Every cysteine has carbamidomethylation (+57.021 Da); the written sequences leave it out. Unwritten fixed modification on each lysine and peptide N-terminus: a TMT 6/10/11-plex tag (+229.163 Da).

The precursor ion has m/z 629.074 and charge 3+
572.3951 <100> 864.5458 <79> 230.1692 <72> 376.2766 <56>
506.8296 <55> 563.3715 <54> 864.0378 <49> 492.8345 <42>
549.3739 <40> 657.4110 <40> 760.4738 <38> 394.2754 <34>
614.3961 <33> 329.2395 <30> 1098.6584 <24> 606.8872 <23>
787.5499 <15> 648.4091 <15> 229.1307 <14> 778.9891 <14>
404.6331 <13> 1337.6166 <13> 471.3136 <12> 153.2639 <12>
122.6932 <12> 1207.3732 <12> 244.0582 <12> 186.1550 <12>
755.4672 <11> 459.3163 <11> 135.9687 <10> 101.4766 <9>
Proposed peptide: VTKPGAISTPVK (confidence 0.99)
Monoisotopic mass: 1884.2017 Da
Matched intensity: 61%
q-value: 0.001
Protein: Zona occludens protein 1 (TJP1, A0A8V1A0B4)
Residues: 546-557
Taxon: Gallus gallus
Order not shown by the fragments: T2-K3, P4-G5, P10-V11
Fragment assignments:
whole tag: 230.1692
b1: 329.2395
y1: 376.2766
b3²⁺: 394.2754
b5²⁺: 471.3136
b6²⁺: 506.8296
b7²⁺: 563.3715
y3: 572.3951
b8²⁺: 606.8872
b9-H2O²⁺: 648.4091
b9²⁺: 657.4110
b11²⁺: 755.4672
y5: 760.4738
y11²⁺: 778.9891
b3: 787.5499
y9: 1098.6584

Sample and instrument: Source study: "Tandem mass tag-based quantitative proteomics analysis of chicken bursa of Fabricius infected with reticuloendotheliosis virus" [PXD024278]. Source organism: Gallus gallus. Sample details: strain: specific-pathogen-free chicken; material: bursa of Fabricius; fraction: 8. Digestion: trypsin. Mass spectrometer: Q Exactive Plus. Fragmentation method: HCD.